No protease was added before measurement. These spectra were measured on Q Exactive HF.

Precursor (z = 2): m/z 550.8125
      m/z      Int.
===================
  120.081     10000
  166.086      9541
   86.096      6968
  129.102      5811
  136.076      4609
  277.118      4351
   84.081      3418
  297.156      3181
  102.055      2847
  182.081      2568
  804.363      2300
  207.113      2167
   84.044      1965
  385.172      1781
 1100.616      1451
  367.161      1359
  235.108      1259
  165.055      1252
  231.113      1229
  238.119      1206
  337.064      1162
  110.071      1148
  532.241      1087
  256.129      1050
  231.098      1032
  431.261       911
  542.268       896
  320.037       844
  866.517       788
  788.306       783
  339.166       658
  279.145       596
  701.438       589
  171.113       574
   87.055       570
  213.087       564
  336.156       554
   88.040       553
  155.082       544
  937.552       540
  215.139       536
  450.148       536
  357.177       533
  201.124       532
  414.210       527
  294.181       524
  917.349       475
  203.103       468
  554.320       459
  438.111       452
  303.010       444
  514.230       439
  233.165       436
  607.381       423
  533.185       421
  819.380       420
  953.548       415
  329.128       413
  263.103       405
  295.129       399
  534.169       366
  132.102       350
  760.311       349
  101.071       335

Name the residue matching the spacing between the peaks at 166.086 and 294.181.
The residue matching the gap of 128.095 is lysine (K), residue mass 128.095.

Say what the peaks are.
y1 (166.086) | y2 (294.181) | y5 (607.381) | y7 (866.517) | y8 (937.552) | b2 (235.108) | a2 (207.113) | precursor (1100.616) | imm K-NH3 (84.081) | imm L/I (86.096) | imm F (120.081) | imm Y (136.076)

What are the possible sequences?
YAMKLLSKF
Conf.: confident, 99%
Close rivals: nothing close

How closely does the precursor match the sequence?
The error is +0.4 ppm, given a calculated m/z of 550.8123.

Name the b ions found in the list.
b2.